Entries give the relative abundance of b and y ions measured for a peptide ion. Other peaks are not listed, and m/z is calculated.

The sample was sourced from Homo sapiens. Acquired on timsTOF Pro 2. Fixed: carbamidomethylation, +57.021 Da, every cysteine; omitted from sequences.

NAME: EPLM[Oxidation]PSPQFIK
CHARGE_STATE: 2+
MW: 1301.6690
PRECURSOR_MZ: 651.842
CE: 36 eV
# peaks
340.187,21 = b3
407.265,32 = y3
487.222,21 = b4
632.377,24 = y5
719.409,34 = y6
816.461,100 = y7
963.497,21 = y8
1043.487,37 = b9
1076.581,22 = y9
1156.571,20 = b10
//

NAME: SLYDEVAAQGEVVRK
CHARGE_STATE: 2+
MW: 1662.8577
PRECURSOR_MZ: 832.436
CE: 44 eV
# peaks
303.214,51 = y2
364.187,41 = b3
402.282,34 = y3
479.214,34 = b4
501.351,45 = y4
608.256,21 = b5
630.393,55 = y5
687.415,44 = y6
707.325,37 = b6
778.362,16 = b7
815.473,64 = y7
849.399,29 = b8
886.510,100 = y8
957.548,88 = y9
1056.616,41 = y10
1163.521,22 = b11
1185.659,49 = y11
1262.590,23 = b12
1300.686,24 = y12
1463.749,18 = y13
//

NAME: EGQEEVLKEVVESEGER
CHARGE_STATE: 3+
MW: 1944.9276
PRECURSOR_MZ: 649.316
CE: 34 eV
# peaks
289.132,47 = y5^2+
361.183,46 = y3
452.722,60 = y8^2+
490.226,50 = y4
521.756,96 = b9^2+
573.215,35 = b5
577.258,37 = y5
581.291,54 = y10^2+
637.833,43 = y11^2+
672.284,37 = b6
687.367,30 = y12^2+
706.300,41 = y6
751.888,70 = y13^2+
793.383,100 = b14^2+
805.369,72 = y7
816.410,77 = y14^2+
913.463,34 = b8
1033.480,29 = y9
1042.505,59 = b9
1141.573,30 = b10
1161.575,31 = y10
//

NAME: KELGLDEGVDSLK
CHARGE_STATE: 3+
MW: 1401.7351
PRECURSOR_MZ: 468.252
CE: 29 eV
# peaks
347.229,63 = y3
371.229,54 = b3
428.250,66 = b4
462.256,67 = y4
541.334,29 = b5
561.324,57 = y5
618.346,64 = y6
656.361,100 = b6
747.388,86 = y7
785.404,59 = b7
842.425,81 = b8
862.415,50 = y8
1143.553,62 = b11
//

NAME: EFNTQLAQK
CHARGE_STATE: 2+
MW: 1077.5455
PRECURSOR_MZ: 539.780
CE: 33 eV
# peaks
346.208,85 = y3
391.161,30 = b3
459.293,67 = y4
587.351,46 = y5
688.399,85 = y6
733.352,54 = b6
802.442,100 = y7
804.389,59 = b7
932.447,50 = b8
//